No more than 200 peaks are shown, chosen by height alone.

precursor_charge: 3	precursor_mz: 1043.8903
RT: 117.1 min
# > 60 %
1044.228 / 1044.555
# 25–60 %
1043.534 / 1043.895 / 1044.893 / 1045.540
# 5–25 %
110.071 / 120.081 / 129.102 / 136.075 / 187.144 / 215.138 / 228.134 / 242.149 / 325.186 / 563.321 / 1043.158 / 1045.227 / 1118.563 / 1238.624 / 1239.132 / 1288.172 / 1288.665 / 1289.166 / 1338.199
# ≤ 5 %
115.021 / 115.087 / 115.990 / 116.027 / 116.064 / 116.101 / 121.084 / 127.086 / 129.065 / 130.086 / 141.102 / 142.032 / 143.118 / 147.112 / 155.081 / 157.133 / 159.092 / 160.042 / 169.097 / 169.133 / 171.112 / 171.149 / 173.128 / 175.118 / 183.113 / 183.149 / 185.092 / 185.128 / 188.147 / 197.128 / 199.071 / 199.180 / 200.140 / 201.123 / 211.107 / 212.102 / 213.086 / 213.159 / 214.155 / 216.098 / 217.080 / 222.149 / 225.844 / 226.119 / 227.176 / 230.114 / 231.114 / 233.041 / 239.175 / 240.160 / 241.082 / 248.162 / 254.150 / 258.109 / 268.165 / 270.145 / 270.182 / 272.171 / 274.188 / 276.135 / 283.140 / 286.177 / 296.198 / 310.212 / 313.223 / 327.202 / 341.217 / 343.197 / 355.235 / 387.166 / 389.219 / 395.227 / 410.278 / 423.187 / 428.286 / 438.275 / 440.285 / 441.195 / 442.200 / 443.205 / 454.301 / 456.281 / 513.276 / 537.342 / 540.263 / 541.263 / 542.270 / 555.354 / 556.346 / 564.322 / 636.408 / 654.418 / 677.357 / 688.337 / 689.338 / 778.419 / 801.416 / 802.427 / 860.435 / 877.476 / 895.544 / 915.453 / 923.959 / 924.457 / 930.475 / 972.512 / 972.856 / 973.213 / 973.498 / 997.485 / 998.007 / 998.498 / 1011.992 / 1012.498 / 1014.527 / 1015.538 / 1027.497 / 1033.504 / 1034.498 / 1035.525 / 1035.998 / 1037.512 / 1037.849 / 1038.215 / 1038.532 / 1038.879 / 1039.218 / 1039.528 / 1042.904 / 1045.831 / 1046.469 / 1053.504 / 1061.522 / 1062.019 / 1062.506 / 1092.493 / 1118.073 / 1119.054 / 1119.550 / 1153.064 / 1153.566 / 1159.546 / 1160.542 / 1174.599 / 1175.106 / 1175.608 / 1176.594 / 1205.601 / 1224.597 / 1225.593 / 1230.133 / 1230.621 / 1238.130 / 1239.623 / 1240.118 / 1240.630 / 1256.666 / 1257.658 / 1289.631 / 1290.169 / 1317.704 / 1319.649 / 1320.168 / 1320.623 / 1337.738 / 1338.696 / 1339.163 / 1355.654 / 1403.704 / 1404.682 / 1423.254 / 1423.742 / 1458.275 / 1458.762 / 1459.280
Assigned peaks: immonium H 110.071; immonium F 120.081; immonium F+i 121.084; y1-H2O 129.102; y1-NH3 130.086; y1 147.112; a2 187.144; a2+i 188.147; b2-H2O 197.128; b2 215.138; int(LAG) 242.149; y2 248.162; b3-H2O 268.165; int(GLV) 270.182; int(AFG) 276.135; int(NPA) 283.140; b3 286.177; b4-H2O 325.186; int(VVQ) 327.202; int(VQL) 341.217; b4 343.197; int(QLL) 355.235; int(LQF) 389.219; y3 395.227; a5 428.286; b5-H2O 438.275; int(LVVQ) 440.285; int(VQLL) 454.301; b5 456.281; b6-H2O 537.342; b6 555.354; y5 563.321; y5+i 564.322; b7-H2O 636.408; b7 654.418; y6 677.357; y7 778.419; y8-NH3 860.435; y8 877.476; b9 895.544; y16-NH3^2 915.453; y16^2 923.959; y16^2+i 924.457; y26^3 972.512; y17^2 997.485; y9 1014.527; y9+i 1015.538; parent-NH3^3 1038.215; parent^3 1043.895; parent^3+i 1044.228; parent^3+2i 1044.555; parent^3+3i 1044.893; y18^2 1061.522; y18^2+i 1062.019; y19^2 1118.073; y20^2 1174.599; y20^2+i 1175.106; y20^2+2i 1175.608; y21-NH3^2 1230.133; y21^2 1238.624; y21^2+i 1239.132; y21^2+2i 1239.623; y21^2+3i 1240.118; y11 1256.666; y11+i 1257.658; y22^2 1288.172; y22^2+i 1288.665; y22^2+2i 1289.166; y26^2 1458.275
Top candidate: TLAGLVVQLLQFQEDAFGK[+57.0215]HVTNPAFTK [0.65] or another sequence or form [0.35]
Neutral mass: 3128.649 Da

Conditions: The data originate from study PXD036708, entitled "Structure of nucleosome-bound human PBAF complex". Sample origin: Homo sapiens. Digestion: trypsin. Setup: Q Exactive, HCD.